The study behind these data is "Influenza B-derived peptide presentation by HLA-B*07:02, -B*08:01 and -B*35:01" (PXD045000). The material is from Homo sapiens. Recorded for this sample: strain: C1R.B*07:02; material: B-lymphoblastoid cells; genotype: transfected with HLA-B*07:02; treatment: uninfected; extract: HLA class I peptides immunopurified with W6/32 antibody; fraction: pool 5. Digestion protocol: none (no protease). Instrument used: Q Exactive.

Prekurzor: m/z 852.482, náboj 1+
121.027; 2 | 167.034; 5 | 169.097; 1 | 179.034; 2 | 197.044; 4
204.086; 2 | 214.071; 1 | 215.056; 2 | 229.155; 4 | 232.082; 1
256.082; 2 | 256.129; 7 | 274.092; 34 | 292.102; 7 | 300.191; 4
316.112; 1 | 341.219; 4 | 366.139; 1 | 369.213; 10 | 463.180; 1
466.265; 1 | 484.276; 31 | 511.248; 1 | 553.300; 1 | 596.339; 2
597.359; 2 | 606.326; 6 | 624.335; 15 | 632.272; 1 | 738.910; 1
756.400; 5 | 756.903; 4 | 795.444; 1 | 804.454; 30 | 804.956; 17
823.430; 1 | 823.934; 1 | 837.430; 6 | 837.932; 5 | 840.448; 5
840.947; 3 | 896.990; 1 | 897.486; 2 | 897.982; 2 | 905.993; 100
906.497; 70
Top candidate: SPAIPSAPL - moderate; GTPLPSAIP - very weak
Peak assignments, assuming the first: 229.16 y2; 256.13 b3; 300.19 y3; 341.22 a4; 369.21 b4; 466.27 b5; 484.28 y5; 553.30 b6; 596.34 a7; 597.36 y6; 606.33 b7-H2O; 624.34 b7